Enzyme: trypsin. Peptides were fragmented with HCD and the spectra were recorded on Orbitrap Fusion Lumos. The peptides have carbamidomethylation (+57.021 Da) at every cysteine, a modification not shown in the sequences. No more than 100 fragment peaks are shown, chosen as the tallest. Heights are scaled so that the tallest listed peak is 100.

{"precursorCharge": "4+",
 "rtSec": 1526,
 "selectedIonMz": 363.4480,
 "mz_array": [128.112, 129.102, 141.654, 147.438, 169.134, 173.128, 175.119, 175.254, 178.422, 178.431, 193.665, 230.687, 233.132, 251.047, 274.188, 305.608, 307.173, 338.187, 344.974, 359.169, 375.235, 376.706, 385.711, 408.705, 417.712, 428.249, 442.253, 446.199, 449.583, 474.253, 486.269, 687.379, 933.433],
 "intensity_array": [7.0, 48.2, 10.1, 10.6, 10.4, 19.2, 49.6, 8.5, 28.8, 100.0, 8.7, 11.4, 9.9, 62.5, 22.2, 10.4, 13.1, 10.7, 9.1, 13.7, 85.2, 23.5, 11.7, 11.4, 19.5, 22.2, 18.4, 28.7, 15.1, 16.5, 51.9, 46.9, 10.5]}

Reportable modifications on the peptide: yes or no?
Yes. Modification entry: oxidation on M7.

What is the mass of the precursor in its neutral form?
1449.763 Da, from (m/z − 1.00728) × 4.

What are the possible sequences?
#1 SSRDLKM[+15.9949]LETVR: 99%

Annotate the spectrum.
{"y1": 175.12, "y2": 274.19, "y3": 375.24, "b4": 446.20, "b6": 687.38, "b7 2+": 417.71, "b8 2+": 474.25, "y4-H2O": 486.27, "b7-H2O 2+": 408.71, "SRD internal": 359.17}

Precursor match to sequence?
The m/z calculates to 363.4475, so the error is +1.3 ppm.

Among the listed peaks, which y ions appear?
y1, y2 and y3.

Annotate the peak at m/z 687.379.
Peak m/z 687.379 -> b6: the first 6 residues (SSRDLK), charge 1+.

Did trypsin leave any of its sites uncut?
missed=2; after R3 and K6.